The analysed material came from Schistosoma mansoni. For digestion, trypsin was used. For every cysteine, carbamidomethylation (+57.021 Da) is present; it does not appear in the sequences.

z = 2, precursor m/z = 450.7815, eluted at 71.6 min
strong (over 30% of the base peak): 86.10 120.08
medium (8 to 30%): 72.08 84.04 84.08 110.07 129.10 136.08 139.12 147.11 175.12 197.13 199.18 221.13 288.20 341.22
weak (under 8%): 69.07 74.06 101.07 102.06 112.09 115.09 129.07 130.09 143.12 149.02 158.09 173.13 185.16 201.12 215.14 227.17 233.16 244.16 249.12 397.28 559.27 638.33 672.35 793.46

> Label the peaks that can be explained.
| m/z | ion |
|---|---|
| 72.08 | imm V |
| 74.06 | a(1) |
| 84.08 | imm K-NH3 |
| 86.10 | imm L/I |
| 120.08 | imm F |
| 129.10 | y(1)-H2O |
| 130.09 | y(1)-NH3 |
| 147.11 | y(1) |
| 221.13 | a(2) |
| 244.16 | y(2) |
| 249.12 | b(2) |
| 341.22 | y(3) |

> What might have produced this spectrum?
TFVVIPPK [secure]

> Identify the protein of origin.
Cytochrome-c oxidase (G4VS06), residues 141 to 148.

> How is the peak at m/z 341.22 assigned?
That peak, m/z 341.22, is y(3): the last 3 residues (PPK), charge 1+.

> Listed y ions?
y1, y2 and y3.

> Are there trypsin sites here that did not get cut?
None.